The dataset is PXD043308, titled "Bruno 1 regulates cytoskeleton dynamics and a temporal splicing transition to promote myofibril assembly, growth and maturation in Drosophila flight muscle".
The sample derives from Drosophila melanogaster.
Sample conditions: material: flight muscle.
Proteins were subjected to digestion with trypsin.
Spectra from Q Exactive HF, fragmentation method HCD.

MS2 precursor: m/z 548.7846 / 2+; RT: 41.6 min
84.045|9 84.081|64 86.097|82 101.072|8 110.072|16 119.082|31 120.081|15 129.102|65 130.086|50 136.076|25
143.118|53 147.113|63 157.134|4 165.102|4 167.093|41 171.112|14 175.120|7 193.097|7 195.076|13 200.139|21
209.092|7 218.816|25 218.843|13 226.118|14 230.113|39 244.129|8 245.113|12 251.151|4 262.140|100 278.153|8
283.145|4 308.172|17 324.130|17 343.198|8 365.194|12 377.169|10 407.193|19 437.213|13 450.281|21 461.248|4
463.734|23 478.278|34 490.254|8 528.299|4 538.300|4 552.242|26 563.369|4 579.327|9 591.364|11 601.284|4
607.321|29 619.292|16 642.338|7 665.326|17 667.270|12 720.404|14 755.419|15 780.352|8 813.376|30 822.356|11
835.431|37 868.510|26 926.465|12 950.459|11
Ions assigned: 147.11: y1 +K | 262.14: y2 +D | 377.17: y3 +D | 490.25: y4 +L | 619.29: y5 +E | 813.38: y6 +H[Carbamidomethyl] | 407.19: y6 2+ | 926.47: y7 +L | 463.73: y7 2+ | 171.11: b2 +GI | 478.28: b4 +LH[Carbamidomethyl] | 607.32: b5 +E | 720.40: b6 +L | 835.43: b7 +D | 950.46: b8 +D | 129.10: y1-H2O | 130.09: y1-NH3 | 244.13: y2-H2O | 245.11: y2-NH3 | 601.28: y5-H2O | 143.12: a2 | 450.28: a4 | 579.33: a5 | 308.17: LH[Carbamidomethyl] internal | 324.13: H[Carbamidomethyl]E internal | 437.21: LH[Carbamidomethyl]E internal | 552.24: H[Carbamidomethyl]ELD internal | 84.05: immonium E-H2O | 84.08: immonium K-NH3 | 86.10: immonium L/I | 110.07: immonium H
Sequence: GILH[Carbamidomethyl]ELDDK [strong, 90%]
Modified residues: carbamidomethylation on H4; Bond coverage: 7 of 8; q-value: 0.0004; Protein match: RH03361p (TpnC4, Q8SZM6); Position in protein: 113-121